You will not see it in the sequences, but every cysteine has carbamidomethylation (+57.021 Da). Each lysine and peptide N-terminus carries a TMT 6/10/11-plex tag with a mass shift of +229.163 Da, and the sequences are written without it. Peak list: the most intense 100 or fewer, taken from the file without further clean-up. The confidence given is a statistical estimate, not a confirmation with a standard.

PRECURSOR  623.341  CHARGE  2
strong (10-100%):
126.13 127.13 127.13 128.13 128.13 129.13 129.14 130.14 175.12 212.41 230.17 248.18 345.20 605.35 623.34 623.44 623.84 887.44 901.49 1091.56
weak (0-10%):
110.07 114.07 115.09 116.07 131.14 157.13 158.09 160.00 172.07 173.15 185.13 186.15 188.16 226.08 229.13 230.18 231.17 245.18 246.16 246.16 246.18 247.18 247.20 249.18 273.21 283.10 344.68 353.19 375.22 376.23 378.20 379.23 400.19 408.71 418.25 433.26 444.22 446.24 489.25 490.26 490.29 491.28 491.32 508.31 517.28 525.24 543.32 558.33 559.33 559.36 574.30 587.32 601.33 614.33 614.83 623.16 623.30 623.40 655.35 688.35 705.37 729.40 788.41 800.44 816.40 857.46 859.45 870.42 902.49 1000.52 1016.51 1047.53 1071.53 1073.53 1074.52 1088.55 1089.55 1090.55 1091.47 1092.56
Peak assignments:
  175.12 y_1
  246.16 y_2
  558.33 y_5
  729.40 y_7
  800.44 y_8
  901.49 y_9
  345.20 b_1
  446.24 b_2
  517.28 b_3
  574.30 b_4
  688.35 b_5
  816.40 b_6
  887.44 b_7
  1000.52 b_8
  158.09 y_1-NH3
  229.13 y_2-NH3
  655.35 y_6-NH3
  870.42 b_7-NH3
  418.25 a_2
  788.41 a_6
  859.45 a_7
  614.33 parent-H2O++
  623.34 parent++
  230.17 cleaved tag
  126.13 tag reporter
  127.13 tag reporter
  127.13 tag reporter
  128.13 tag reporter
  128.13 tag reporter
  129.13 tag reporter
  129.14 tag reporter
  130.14 tag reporter
  131.14 tag reporter
  231.17 cleaved tag 13C
  623.84 parent++ 13C
  902.49 y_9 13C
Top hit: DTAGNQAIAR
Probability: 99%
Modified residues: only the fixed ones
Chemical formula: C48[13C]4H89N16[15N]O18
Share of listed intensity explained: 59%
Backbone bonds with an ion: 9 of 9
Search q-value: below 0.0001
Residues the ladder does not order: none

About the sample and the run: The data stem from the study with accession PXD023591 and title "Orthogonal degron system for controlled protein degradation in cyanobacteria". Species of origin: Synechococcus elongatus PCC 7942 = FACHB-805. Sample conditions: strain: PCC 7942; method: TMT labelling, nanoLC-MS/MS Q Exactive HF-X, HCD DDA; mixed conditions: uninduced, 2 h induced, 4 h induced degron system (3 replicates each). Digestion: trypsin.